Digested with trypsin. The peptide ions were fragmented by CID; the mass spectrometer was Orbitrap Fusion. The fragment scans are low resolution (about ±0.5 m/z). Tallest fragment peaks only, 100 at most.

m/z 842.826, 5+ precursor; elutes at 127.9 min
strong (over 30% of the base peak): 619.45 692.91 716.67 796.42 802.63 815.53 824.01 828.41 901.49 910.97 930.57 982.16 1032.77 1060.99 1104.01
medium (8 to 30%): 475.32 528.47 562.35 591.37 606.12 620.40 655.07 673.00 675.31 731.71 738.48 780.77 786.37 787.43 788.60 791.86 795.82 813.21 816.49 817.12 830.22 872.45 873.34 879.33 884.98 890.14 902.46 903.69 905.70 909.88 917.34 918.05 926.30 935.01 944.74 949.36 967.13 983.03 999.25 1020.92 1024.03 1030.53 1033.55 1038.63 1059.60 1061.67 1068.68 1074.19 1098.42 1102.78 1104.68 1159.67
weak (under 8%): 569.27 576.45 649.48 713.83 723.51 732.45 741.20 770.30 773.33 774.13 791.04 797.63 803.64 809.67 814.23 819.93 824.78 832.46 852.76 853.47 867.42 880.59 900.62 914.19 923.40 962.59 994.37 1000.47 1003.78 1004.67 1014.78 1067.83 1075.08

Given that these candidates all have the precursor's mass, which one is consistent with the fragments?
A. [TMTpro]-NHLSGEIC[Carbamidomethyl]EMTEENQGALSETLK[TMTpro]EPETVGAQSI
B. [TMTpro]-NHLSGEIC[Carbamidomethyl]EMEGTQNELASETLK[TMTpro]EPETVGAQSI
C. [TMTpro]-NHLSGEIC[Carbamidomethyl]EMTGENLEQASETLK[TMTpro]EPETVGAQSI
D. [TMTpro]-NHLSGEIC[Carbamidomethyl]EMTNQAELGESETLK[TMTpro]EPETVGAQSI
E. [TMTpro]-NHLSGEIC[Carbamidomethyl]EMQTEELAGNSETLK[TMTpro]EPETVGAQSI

Answer: E, [TMTpro]-NHLSGEIC[Carbamidomethyl]EMQTEELAGNSETLK[TMTpro]EPETVGAQSI. b and y ions with a match: 20 for A, 18 for B, 17 for C, 15 for D and 24 for E.

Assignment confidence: high
Explained peaks: 475.32 y5, 528.47 b7^2+ or a2, 673.00 b9^2+, 675.31 y7, 738.48 b10^2+ or b4-18, 786.37 y8-18, 787.43 y8-17, 802.63 b11^2+, 901.49 y9, 902.46 y9 isotope, 982.16 b14^2+, 1030.53 y10, 1032.77 y17^2+, 1038.63 b15^2+ or b7-17, 1060.99 b23^3+, 1074.19 b16^2+, 1102.78 b17^2+, 1104.01 b24^3+, 1159.67 b18^2+